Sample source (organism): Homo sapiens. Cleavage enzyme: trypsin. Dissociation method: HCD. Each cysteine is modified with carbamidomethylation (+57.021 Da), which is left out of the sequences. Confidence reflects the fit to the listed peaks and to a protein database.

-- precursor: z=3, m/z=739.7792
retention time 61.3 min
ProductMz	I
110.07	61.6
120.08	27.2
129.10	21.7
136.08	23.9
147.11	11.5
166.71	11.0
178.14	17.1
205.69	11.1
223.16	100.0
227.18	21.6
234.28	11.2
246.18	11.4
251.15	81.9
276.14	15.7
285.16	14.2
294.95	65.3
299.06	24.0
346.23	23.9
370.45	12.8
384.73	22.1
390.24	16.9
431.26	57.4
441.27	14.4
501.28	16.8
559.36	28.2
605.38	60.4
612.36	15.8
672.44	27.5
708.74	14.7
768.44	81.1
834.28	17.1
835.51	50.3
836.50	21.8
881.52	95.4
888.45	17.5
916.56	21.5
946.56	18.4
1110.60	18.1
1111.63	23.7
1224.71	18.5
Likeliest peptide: HILLQYLILFQYLKGQVK
Match confidence: 99%
Alternative assignments: nothing close
Monoisotopic mass: 2216.3085 Da
Source protein: THO complex subunit 1 (THOC1, Q96FV9)
Position in protein: 320-337
Observed mass: 2216.316 Da
Order not fixed by the main ion series: H1-I2, L3-Q5, L9-Q11, G15-Q16
Peak annotations:
* 110.07 = imm. H
* 120.08 = imm. F
* 129.10 = y1-H2O
* 136.08 = imm. Y
* 147.11 = y1
* 223.16 = a2
* 227.18 = internal IL
* 246.18 = y2
* 251.15 = b2
* 276.14 = internal FQ
* 285.16 = internal GQV
* 346.23 = b3-H2O
* 384.73 = b6++
* 390.24 = internal YLI
* 431.26 = y4
* 441.27 = b7++
* 559.36 = y5
* 605.38 = b5
* 612.36 = y10++
* 672.44 = y6
* 768.44 = b6
* 835.51 = y7
* 881.52 = b7